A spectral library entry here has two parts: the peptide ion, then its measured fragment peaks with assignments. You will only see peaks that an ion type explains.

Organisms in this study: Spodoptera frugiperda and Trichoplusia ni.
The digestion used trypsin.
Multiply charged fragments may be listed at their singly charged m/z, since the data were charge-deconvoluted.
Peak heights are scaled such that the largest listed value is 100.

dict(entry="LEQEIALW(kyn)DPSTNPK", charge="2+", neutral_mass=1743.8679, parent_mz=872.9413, msms=[(129.102, 8, "y1-H2O"), (147.113, 7, "y1"), (185.092, 3, "int PS"), (185.128, 5, "int IA"), (212.103, 5, "int NP"), (213.087, 4, "int DP"), (215.139, 16, "a2"), (226.154, 5, "y2-H2O"), (230.114, 6, "int EQ-CO"), (240.098, 15, "int EQ-H2O"), (243.133, 19, "b2"), (244.165, 18, "y2"), (258.108, 32, "int EQ"), (314.171, 4, "int EIA"), (341.183, 6, "y3-NH3"), (353.180, 5, "b3-H2O"), (354.170, 13, "b3-NH3"), (358.208, 10, "y3"), (369.141, 9, "int EQE-H2O"), (371.192, 31, "b3"), (387.150, 5, "int EQE"), (400.182, 15, "int PSTN"), (442.231, 6, "y4-NH3"), (459.258, 6, "y4"), (500.236, 21, "b4"), (546.289, 3, "y5"), (625.332, 4, "y6-H2O"), (626.316, 6, "y6-NH3"), (643.341, 100, "y6"), (758.366, 12, "y7"), (931.412, 4, "y8-NH3"), (948.444, 18, "y8"), (1061.528, 15, "y9"), (1132.567, 28, "y10"), (1245.648, 9, "y11")])
Estimated confidence: very likely, 90%

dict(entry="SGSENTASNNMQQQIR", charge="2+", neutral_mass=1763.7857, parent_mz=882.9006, msms=[(145.061, 9, "b2"), (158.093, 3, "y1-NH3"), (175.119, 40, "y1"), (198.087, 4, "int NT-H2O"), (199.071, 11, "int SE-H2O"), (214.082, 13, "b3-H2O"), (216.098, 16, "int NT"), (217.082, 9, "int SE"), (226.082, 4, "int EN-H2O"), (232.093, 11, "b3"), (244.093, 5, "int EN"), (288.203, 18, "y2"), (313.114, 4, "int SEN-H2O"), (331.126, 4, "int SEN"), (343.124, 14, "b4-H2O"), (361.135, 4, "b4"), (416.262, 21, "y3"), (457.167, 4, "b5-H2O"), (458.148, 5, "b5-NH3"), (475.176, 3, "b5"), (527.296, 4, "y4-NH3"), (544.320, 25, "y4"), (558.213, 6, "b6-H2O"), (559.202, 6, "b6-NH3"), (576.224, 5, "b6"), (629.246, 4, "b7-H2O"), (630.237, 5, "b7-NH3"), (655.353, 5, "y5-NH3"), (672.378, 28, "y5"), (803.419, 24, "y6"), (900.433, 4, "y7-NH3"), (917.461, 27, "y7"), (1014.479, 6, "y8-NH3"), (1031.505, 35, "y8"), (1101.510, 14, "y9-NH3"), (1118.536, 100, "y9"), (1172.550, 11, "y10-NH3"), (1189.574, 72, "y10"), (1272.604, 9, "y11-H2O"), (1290.623, 31, "y11"), (1387.644, 7, "y12-NH3"), (1404.665, 19, "y12")])
Estimated confidence: near certain, 99%